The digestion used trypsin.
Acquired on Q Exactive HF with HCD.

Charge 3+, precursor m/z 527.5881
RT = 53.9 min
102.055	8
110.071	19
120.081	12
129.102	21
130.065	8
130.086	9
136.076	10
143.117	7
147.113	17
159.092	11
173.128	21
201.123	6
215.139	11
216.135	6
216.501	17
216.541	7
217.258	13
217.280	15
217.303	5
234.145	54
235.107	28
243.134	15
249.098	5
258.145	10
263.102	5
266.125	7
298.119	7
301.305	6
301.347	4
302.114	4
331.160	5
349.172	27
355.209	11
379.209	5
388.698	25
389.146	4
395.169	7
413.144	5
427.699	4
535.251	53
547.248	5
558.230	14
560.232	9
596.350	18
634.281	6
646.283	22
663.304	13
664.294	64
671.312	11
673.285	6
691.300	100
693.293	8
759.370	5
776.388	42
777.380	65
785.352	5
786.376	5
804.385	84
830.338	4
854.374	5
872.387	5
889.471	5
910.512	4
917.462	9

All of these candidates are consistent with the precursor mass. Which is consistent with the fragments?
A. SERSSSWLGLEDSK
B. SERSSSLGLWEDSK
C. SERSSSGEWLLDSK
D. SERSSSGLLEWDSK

D - SERSSSGLLEWDSK.

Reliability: confident, 99%
Annotated peaks:
ion	m/z
y1	147.11
y2	234.15
y3	349.17
y4	535.25
y5	664.29
y6	777.38
b5	547.25
b6	634.28
b7	691.30
b8	804.39
b9	917.46
y1-H2O	129.10
y1-NH3	130.09
y2-H2O	216.14
y3-H2O	331.16
y5-H2O	646.28
y6-H2O	759.37
b7-H2O	673.29
b8-H2O	786.38
a7	663.30
a8	776.39
a9	889.47
internal LE-CO	215.14
internal LE	243.13
internal SGL	258.15
internal WD	302.11
internal WDS	389.15
immonium E	102.06
immonium W	159.09
Probably co-isolated: HQEYLNSILQHAK (3+, m/z 527.61): b2 266.13, y3 355.21, b3 395.17, b4 558.23, y5 596.35, b5 671.31, b7 872.39, y8 910.51